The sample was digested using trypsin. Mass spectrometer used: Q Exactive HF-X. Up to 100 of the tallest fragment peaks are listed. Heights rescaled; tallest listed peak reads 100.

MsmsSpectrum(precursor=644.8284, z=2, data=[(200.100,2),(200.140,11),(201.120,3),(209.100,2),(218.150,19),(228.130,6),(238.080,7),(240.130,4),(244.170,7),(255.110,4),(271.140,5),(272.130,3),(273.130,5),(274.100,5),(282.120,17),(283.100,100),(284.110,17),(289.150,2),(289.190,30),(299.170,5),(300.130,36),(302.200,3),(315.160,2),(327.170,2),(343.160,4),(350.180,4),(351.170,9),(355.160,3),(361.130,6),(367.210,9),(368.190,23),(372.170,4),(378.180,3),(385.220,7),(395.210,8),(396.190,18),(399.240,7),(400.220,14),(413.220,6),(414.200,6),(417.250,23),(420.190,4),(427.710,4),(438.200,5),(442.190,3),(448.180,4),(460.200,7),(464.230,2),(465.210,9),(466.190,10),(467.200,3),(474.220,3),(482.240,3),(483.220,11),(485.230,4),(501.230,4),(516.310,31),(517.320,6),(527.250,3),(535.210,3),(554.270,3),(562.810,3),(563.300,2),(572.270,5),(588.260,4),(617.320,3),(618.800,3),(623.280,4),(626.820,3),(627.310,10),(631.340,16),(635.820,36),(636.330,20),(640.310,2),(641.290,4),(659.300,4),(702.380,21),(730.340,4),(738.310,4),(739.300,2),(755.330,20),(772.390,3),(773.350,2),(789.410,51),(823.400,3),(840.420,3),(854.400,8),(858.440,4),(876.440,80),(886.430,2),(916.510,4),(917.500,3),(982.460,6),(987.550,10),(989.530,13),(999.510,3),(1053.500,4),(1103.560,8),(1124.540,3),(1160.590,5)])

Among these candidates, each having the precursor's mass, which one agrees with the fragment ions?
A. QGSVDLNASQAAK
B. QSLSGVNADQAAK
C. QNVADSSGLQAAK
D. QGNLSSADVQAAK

Option D: QGNLSSADVQAAK. Compare the matched b and y ions: 5 for A, 4 for B, 6 for C and 15 for D.

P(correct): 99%
Interpreted peaks:
b3-NH3	283.10
y9	876.44
y8	789.41
b3	300.13
prec-H2O²⁺	635.82
y5	516.31
y3	289.19
y4	417.25
y7	702.38
b8-H2O	755.33
y2	218.15
b4-NH3	396.19
b3-H2O	282.12
y6	631.34
y4-NH3	400.22
y10	989.53
y2-H2O	200.14
b5-NH3	483.22
y8²⁺	395.21
y11	1103.56
b9-H2O	854.40
a4	385.22
b10-H2O	982.46
ADVQ internal	414.20
b4	413.22
VQA internal	299.17
QAA internal	271.14
y12	1160.59
b7-NH3	641.29
DVQ internal	343.16
b11-H2O	1053.50
y9-H2O	858.44
y2-NH3	201.12
y8-NH3	772.39
a3	272.13
b5-H2O	482.24
b12-H2O	1124.54
b7-H2O	640.31
b8	773.35